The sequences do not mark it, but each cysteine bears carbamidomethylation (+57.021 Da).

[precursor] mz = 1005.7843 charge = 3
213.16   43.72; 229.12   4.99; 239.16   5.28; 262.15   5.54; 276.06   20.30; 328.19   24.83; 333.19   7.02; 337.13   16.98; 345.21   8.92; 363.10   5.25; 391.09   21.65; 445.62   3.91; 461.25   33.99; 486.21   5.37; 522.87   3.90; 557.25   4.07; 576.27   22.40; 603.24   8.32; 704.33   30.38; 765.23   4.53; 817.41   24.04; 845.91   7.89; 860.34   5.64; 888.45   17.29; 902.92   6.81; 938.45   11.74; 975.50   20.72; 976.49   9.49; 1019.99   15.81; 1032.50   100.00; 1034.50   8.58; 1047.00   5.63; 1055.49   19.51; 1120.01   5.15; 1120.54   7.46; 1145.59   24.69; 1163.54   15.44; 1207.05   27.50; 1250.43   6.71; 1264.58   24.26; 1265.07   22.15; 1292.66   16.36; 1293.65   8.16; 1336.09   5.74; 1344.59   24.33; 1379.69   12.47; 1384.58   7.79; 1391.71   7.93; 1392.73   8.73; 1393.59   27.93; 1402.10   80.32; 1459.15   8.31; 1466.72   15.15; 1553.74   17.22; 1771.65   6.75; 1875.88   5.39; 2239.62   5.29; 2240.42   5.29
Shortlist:
- VIDCDSSEAYANHSSSFIGSALQDQASR (0.99)
Elemental formula: C124H191N37O49S; Mass error: -0.0 ppm; Share of listed intensity explained: 83%; Organism: Homo sapiens
Peak labels: 213.16 -> b2, 229.12 -> internal ID, 262.15 -> y2, 276.06 -> internal DC, 328.19 -> b3, 333.19 -> y3, 363.10 -> internal CDS, 391.09 -> internal DCD, 461.25 -> y4, 486.21 -> internal YANH, 576.27 -> y5, 603.24 -> b5, 704.33 -> y6, 817.41 -> y7, 845.91 -> y16++, 888.45 -> y8, 902.92 -> y17++, 938.45 -> y18++, 1019.99 -> y19++, 1032.50 -> y10, 1047.00 -> y20-NH3++, 1055.49 -> y20++, 1120.01 -> y21++, 1145.59 -> y11, 1163.54 -> y22++, 1207.05 -> y23++, 1264.58 -> y24++, 1265.07 -> y24++ 13C, 1292.66 -> y12, 1293.65 -> y12 13C, 1344.59 -> y25++, 1379.69 -> y13, 1393.59 -> y26-NH3++, 1402.10 -> y26++, 1466.72 -> y14, 1553.74 -> y15, 1875.88 -> y18

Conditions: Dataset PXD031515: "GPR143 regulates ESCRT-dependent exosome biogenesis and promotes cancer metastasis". Sample species: Homo sapiens. The instrument in this experiment was Q Exactive.